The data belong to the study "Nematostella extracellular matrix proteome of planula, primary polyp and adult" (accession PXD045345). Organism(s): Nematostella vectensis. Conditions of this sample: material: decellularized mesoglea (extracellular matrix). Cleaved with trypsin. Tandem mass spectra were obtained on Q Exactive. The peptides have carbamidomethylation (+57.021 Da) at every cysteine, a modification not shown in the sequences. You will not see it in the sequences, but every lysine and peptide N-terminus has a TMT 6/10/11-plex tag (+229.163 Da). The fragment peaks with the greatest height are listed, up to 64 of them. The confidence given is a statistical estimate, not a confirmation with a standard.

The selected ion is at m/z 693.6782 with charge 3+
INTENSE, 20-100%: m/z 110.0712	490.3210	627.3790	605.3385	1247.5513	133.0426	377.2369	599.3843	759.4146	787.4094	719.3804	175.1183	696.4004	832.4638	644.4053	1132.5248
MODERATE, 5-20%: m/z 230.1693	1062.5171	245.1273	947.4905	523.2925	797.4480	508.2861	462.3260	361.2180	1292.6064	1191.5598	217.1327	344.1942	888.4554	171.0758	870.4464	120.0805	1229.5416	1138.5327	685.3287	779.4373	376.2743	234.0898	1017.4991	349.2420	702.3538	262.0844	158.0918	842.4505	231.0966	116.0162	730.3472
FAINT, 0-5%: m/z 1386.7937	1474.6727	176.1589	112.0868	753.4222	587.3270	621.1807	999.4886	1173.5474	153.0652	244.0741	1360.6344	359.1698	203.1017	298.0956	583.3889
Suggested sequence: FLHCTEDDLNPFVSR
Estimated probability: 99%
Matched intensity: 86% | Protein match: U5 small nuclear ribonucleoprotein 200 kDa helicase (NEMVEDRAFT_v1g158557, A7RH22) | Species: Nematostella vectensis | Precursor neutral mass: 2078.013 Da | Stretches of unproven order: V13-S14
Ions assigned:
110.07: H immonium
112.09: R-NH3 immonium
120.08: F immonium
133.04: C(cam) immonium
158.09: y1-NH3
175.12: y1
203.10: TE-CO internal
217.13: PF-CO internal
230.17: cleaved tag
231.10: TE internal
234.09: CT-CO internal
244.07: CT-H2O internal
245.13: PF internal
262.08: CT internal
298.10: HC internal
344.19: y3-NH3
349.24: a1
359.17: NPF internal
361.22: y3
377.24: b1
462.33: a2
490.32: b2
508.29: y4
587.33: y5-H2O
599.38: a3
605.34: y5
627.38: b3
702.35: y6-NH3
719.38: y6
759.41: a4
787.41: b4
832.46: y7
870.45: b5-H2O
888.46: b5
947.49: y8
999.49: b6-H2O
1017.50: b6
1062.52: y9
1132.52: b7
1173.55: y10-H2O
1191.56: y10
1229.54: b8-H2O
1247.55: b8
1292.61: y11
1360.63: b9
1474.67: b10